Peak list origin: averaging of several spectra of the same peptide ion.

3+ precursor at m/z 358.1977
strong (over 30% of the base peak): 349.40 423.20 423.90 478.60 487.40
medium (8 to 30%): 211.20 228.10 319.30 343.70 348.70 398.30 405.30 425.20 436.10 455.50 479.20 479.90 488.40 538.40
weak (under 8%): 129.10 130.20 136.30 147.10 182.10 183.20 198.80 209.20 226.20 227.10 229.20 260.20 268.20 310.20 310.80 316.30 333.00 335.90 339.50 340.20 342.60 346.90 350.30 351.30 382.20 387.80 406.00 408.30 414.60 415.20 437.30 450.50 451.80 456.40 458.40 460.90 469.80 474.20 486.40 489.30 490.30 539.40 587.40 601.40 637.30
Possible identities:
#1 VQAHVIDKY | 99%
Molecular formula: C49H77N13O14 | Explained intensity: 38%
Annotation: 182.10 is y1; 211.20 is b2-17; 228.10 is b2; 319.30 is y5^2; 423.20 is y7^2; 425.20 is y3; 436.10 is b4; 437.30 is b4 13C; 487.40 is y8^2; 538.40 is y4; 539.40 is y4 13C; 637.30 is y5

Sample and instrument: The sample originates from Escherichia coli. Note that fragmentation was by CID. Low-resolution MS/MS; allow 0.5 m/z on fragment masses.